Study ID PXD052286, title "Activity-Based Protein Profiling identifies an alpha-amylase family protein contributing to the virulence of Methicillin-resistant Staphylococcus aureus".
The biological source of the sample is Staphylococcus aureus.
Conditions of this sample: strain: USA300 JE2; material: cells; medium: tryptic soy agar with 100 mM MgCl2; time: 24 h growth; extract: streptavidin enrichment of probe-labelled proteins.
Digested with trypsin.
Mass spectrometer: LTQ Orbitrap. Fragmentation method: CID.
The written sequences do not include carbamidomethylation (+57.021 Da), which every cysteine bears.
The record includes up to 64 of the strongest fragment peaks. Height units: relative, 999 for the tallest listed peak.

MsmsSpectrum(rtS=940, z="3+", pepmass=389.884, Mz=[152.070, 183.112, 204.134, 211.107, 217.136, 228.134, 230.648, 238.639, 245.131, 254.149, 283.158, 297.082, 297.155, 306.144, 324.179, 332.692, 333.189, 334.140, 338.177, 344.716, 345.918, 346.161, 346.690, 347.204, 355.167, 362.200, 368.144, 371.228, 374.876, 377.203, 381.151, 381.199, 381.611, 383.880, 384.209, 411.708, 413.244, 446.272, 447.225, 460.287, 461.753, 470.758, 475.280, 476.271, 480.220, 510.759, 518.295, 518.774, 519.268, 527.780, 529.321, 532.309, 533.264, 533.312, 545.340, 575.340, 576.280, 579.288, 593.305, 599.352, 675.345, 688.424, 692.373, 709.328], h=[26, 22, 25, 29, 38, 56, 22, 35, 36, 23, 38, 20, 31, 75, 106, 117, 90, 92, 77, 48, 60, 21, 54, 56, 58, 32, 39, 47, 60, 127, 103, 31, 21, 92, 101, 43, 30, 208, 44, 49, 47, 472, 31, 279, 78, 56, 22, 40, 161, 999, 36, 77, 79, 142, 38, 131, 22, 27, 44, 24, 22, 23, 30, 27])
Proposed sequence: LNDHIVVTEK
Confidence: near certain
Mods: none; Elemental formula: C51H86N14O17; Calculated monoisotopic mass: 1166.6295 Da; Bonds covered: 7 of 9; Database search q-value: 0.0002; Observed mass: 1166.630 Da; Stretches of unproven order: T8-K10
Interpreted peaks:
211.107 → b2-NH3
228.134 → b2
238.639 → y4^2
297.155 → b5^2
338.177 → b6-NH3^2
344.716 → y6^2
346.690 → b6^2
377.203 → y3
383.880 → precursor-H2O^3
384.209 → precursor-NH3^3
413.244 → y7^2
461.753 → y8-H2O^2
470.758 → y8^2
476.271 → y4
480.220 → b4
518.774 → y9-H2O^2
519.268 → y9-NH3^2
527.780 → y9^2
575.340 → y5
576.280 → b5-NH3
593.305 → b5
675.345 → b6-NH3
688.424 → y6
692.373 → b6